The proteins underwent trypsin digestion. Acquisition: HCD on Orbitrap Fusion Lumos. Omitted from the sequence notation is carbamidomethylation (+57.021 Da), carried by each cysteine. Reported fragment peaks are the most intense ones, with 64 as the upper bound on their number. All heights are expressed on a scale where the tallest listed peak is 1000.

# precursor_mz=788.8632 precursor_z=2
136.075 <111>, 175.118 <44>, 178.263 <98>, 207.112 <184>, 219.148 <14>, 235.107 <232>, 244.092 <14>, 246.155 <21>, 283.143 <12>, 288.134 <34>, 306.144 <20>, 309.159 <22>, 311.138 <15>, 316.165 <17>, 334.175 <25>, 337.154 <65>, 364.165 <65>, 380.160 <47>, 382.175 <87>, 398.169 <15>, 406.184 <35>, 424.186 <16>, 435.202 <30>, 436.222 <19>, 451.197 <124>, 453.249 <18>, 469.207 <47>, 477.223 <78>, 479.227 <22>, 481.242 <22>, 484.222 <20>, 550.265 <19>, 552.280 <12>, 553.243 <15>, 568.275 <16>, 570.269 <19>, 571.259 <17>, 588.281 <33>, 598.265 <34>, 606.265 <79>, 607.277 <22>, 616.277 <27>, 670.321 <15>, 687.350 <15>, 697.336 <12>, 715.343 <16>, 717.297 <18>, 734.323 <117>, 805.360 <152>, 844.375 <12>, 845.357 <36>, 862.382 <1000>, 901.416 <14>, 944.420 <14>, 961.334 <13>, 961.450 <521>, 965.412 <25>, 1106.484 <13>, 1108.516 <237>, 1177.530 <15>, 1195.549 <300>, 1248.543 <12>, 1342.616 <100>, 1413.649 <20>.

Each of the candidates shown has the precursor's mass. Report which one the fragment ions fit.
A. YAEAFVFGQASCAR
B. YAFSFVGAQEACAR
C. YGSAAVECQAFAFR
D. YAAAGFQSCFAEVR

B

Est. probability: 0.99
Identified fragments:
- 175.12: y1
- 246.16: y2
- 406.18: y3
- 477.22: y4
- 606.27: y5
- 734.32: y6
- 805.36: y7
- 862.38: y8
- 961.45: y9
- 1108.52: y10
- 1195.55: y11
- 1342.62: y12
- 1413.65: y13
- 235.11: b2
- 382.18: b3
- 469.21: b4
- 616.28: b5
- 715.34: b6
- 717.30: y6-NH3
- 844.38: y8-H2O
- 845.36: y8-NH3
- 944.42: y9-NH3
- 1177.53: y11-H2O
- 364.17: b3-H2O
- 451.20: b4-H2O
- 598.27: b5-H2O
- 697.34: b6-H2O
- 207.11: a2
- 588.28: a5
- 687.35: a6
- 288.13: int. AFS-H2O
- 306.14: int. AFS
- 316.17: int. SFV-H2O
- 334.18: int. SFV
- 481.24: int. FSFV
- 136.08: imm(Y)